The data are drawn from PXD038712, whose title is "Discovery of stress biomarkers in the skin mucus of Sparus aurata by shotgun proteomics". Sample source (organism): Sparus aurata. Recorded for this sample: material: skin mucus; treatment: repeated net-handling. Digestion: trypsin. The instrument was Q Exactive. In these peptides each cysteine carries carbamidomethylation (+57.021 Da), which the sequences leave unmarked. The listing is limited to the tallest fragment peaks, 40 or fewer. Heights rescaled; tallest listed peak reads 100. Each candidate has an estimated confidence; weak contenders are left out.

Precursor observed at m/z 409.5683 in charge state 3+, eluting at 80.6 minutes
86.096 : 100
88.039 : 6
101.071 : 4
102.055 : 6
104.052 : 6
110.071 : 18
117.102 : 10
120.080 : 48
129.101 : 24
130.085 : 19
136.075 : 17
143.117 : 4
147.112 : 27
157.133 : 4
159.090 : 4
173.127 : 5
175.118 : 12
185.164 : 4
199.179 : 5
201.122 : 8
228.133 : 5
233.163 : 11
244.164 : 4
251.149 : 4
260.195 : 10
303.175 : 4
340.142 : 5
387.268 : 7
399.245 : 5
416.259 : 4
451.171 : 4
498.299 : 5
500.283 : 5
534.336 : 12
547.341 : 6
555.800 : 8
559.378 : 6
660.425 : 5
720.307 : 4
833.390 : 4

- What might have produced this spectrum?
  {"VQMAHISSLIK": "99%"}

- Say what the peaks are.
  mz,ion
86.10,imm. L/I
147.11,y1
129.10,y1-H2O
130.09,y1-NH3
110.07,imm. H
260.20,y2
201.12,IS internal
555.80,y10-NH3^2
547.34,y5
104.05,imm. M
660.43,y6
399.25,y7^2
500.28,y9^2
340.14,MAH internal
228.13,b2
173.13,IS-CO internal
101.07,imm. Q
251.15,HI internal

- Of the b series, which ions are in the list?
  b2.

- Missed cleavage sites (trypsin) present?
  Missed cleavages: none.

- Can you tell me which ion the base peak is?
  Ion imm. L/I is the peak at m/z 86.096: the immonium ion of leucine or isoleucine.